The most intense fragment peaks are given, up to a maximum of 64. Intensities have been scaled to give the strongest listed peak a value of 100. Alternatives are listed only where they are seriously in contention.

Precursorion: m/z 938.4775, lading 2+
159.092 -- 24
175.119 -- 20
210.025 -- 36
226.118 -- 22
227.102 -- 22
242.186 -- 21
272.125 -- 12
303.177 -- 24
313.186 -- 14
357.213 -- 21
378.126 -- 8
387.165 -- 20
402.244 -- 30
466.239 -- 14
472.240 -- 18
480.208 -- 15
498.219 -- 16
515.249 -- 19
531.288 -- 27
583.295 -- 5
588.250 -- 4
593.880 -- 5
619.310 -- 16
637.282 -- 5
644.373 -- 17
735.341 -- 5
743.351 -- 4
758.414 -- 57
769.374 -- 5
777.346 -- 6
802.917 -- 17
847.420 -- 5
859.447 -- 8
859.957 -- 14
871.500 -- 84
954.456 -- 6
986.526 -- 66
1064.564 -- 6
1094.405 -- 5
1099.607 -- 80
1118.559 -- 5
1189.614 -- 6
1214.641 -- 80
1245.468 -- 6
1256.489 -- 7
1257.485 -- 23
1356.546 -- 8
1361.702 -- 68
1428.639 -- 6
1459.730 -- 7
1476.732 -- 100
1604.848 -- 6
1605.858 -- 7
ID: (carb)-DLKDFDLDINLEVAGR
Posterior probability: 90%
Mods: carbamylation on the N-terminus; Elemental formula: C81H130N22O29; Theoretical neutral mass: 1874.9374 Da; Share of listed intensity explained: 69%; Cleavages seen: 14 of 15; Stretches of unproven order: A14-G15
Fragment assignments: y1 175.119; internal LK 242.186; b2 272.125; y3 303.177; internal LKD 357.213; y4 402.244; b4-NH3 498.219; b4 515.249; y5 531.288; y6 644.373; y7 758.414; b6 777.346; y14^2 802.917; y15^2 859.447; y8 871.500; y9 986.526; y10 1099.607; y11 1214.641; y12 1361.702; y13 1476.732; y14 1604.848; y14+i 1605.858

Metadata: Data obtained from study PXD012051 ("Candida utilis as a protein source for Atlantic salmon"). Organism(s): Salmo salar. The enzyme used for digestion was trypsin. The data come from Q Exactive.